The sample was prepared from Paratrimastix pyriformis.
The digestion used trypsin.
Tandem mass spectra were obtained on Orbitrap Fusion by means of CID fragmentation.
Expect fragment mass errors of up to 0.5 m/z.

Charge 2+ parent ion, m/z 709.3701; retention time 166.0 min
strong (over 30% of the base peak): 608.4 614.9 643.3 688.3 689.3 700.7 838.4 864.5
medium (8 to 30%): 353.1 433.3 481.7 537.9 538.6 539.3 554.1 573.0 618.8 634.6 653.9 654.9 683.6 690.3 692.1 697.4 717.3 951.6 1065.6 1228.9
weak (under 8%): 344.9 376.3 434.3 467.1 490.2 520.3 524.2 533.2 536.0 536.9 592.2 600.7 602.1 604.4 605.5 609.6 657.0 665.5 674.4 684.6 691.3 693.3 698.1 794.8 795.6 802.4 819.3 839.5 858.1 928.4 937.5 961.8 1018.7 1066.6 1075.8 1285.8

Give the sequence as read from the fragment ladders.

The 2+ precursor at m/z 709.3701 corresponds to a neutral mass of 1416.726 Da.

The y ladder begins at 19.018 (water plus a proton) and is read from the C-terminus:
y? 353.1: +334.1 = a gap (residues unknown)
y? 467.1: +114.0 = N
y? 554.1: +87.0 = S
y? 928.4: +374.3 = a gap (residues unknown)
Taking the last y ion from MH+ leaves 489.3 = a mass that would fit E + M, or F + L/I, or L/I + M(+15.99), or P + Y, after taking off the terminal +229.16

Stepping through the b ions from the N-terminus, beginning from a proton (1.007):
b2 490.2: +489.2 = a mass that would fit E + M, or F + L/I, or L/I + M(+15.99), or P + Y, after taking off the terminal +229.16
b3 604.4: +114.2 = N
b4 717.3: +112.9 = L/I
b5 864.5: +147.2 = F
b6 951.6: +87.1 = S
b7 1065.6: +114.0 = N
b9 1285.8: +220.2 = a mass that would fit G + Y
Subtract the last b ion from the whole peptide (MH+, less water): 113.9 = N

Putting the steps together: <489.2>NLFSN<220.2>N. This is not a full sequence. L stands for leucine or isoleucine, which have the same mass.

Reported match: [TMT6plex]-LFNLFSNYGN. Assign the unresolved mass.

- [TMT6plex]-LF: calculated 489.315, observed 489.2
- YG: calculated 220.085, observed 220.2
The peptide's calculated mass is 1416.724 Da.

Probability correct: 0.99
Ion assignments: 353.1 [y3]; 467.1 [y4]; 490.2 [b2]; 554.1 [y5]; 604.4 [b3]; 605.5 [b3 isotope]; 700.7 [parent-H2O++]; 717.3 [b4]; 864.5 [b5]; 928.4 [y8]; 951.6 [b6]; 1065.6 [b7]; 1066.6 [b7 isotope]; 1285.8 [b9]